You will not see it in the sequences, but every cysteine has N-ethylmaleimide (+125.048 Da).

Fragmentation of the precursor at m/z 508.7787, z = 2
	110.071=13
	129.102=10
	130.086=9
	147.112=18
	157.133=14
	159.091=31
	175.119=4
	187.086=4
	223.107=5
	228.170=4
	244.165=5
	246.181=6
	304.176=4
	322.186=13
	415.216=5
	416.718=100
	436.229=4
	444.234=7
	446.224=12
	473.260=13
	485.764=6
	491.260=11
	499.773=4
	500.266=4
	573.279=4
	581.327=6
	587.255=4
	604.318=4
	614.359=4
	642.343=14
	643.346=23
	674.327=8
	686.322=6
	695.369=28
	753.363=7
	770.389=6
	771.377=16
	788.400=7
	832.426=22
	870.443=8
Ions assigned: 147.112 -> y1 +K, 246.181 -> y2 +V, 581.327 -> y5 +YTA, 695.369 -> y6 +N, 832.426 -> y7 +H, 416.718 -> y7 2+, 473.260 -> y8 2+ +L, 322.186 -> b3 +ALH, 436.229 -> b4 +N, 771.377 -> b7 +YTA, 870.443 -> b8 +V, 129.102 -> y1-H2O, 130.086 -> y1-NH3, 228.170 -> y2-H2O, 304.176 -> b3-H2O, 753.363 -> b7-H2O, 157.133 -> a2, 499.773 -> precursor-H2O 2+, 500.266 -> precursor-NH3 2+, 110.071 -> imm(H)
Suggested sequence: ALHNYTAVK, probability 0.99
Modified residues: none | Elemental formula: C46H73N13O13 | Calculated monoisotopic mass: 1015.5451 Da | Precursor mass error: -2.2 ppm | Bonds covered: 6 of 8 | Measured neutral mass: 1015.543 Da | Termini: one end was not made by the enzyme | Order taken from the database: Y5-A7

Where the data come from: Species listed for the study: Yarrowia lipolytica and Rhodotorula toruloides. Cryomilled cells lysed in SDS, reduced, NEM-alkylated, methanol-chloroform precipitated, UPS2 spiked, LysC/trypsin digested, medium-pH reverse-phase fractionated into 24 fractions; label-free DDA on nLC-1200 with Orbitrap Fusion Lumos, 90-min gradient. Conditions of this sample: strain: IFO0880; material: cells; method: label-free data-dependent acquisition, Orbitrap Fusion Lumos. Digest: trypsin. Fragmentation | HCD.